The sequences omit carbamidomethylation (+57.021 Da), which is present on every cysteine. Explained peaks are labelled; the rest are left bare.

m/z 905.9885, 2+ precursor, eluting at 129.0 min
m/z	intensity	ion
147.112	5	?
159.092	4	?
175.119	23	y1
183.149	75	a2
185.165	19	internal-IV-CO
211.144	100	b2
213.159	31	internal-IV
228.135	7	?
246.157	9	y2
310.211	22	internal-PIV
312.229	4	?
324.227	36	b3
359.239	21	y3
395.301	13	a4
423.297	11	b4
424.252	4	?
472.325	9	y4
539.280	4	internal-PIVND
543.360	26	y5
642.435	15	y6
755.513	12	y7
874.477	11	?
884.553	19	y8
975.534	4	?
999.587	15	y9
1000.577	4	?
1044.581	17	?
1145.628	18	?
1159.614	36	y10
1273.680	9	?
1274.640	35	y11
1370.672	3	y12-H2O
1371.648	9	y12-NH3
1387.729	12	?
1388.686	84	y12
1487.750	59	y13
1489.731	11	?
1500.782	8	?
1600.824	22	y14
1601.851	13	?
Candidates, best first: {"LPIVNDCDELVAIIAR": 0.99}
Modified residues: only the fixed ones; Calculated monoisotopic mass: 1809.9659 Da; Share of listed intensity explained: 84%; Protein match: Inosine-5'-monophosphate dehydrogenase 1 (IMPDH1, P20839); Position in protein: 209-224; Protein's organism: Homo sapiens; Neutral mass: 1809.962 Da; Residues whose order the peaks leave open: L1-P2

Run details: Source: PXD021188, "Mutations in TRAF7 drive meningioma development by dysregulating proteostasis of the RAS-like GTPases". Material from Homo sapiens was analysed. The protein sample was treated with trypsin for digestion. These spectra were measured on Q Exactive HF.